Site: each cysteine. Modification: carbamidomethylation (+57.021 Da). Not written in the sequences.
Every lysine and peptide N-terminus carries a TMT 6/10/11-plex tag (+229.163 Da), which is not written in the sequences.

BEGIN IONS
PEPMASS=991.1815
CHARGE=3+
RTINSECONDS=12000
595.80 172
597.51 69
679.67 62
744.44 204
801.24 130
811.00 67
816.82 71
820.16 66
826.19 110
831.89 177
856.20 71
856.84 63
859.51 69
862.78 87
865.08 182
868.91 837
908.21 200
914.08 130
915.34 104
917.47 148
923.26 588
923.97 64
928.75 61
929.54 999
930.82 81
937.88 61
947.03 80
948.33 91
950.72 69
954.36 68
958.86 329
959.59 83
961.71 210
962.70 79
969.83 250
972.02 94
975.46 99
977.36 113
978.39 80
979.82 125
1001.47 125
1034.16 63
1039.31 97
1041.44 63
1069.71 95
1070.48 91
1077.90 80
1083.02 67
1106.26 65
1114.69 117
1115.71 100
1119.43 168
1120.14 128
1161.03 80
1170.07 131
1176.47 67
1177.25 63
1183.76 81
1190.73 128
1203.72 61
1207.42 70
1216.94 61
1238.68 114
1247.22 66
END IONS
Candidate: CSENKLPAELQELPGLTHQYW
Chance of being right: 0.99
Next best: none found
Elemental formula: C128[13C]8H209N31[15N]2O39S; Monoisotopic mass: 2970.5315 Da; Error: -3.0 ppm; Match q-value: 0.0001; Protein: DNA repair nuclease/redox regulator APEX1 (Apex1, P43138); Taxon: Rattus norvegicus; Precursor neutral mass: 2970.523 Da; Peptide ends: one end was not made by the enzyme
Labelled peaks:
b6^2 595.80
b9^2 744.44
b10^2 801.24
b11^2 865.08
b19^3 868.91
b20^3 923.26
b12^2 929.54
y16^2 948.33
y8 1001.47
y9 1114.69
y9 M+1 1115.71
b17^2 1170.07
y18^2 1183.76
b6 1190.73
b18^2 1238.68

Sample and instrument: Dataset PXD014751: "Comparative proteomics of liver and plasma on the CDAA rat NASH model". The sample was taken from Rattus norvegicus. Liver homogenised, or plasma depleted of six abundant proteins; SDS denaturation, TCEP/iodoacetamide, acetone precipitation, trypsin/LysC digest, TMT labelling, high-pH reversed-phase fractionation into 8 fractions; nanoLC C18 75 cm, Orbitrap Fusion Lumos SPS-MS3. Conditions of this sample: strain: Han Wistar (RjHan:WI); time: 12 weeks on diet; diet: CDAA and CSAA animals mixed in one TMT plex. enzyme=trypsin. Recorded with CID fragmentation (instrument: Orbitrap Fusion Lumos). Fragment masses are of low resolution, good to about 0.5 m/z.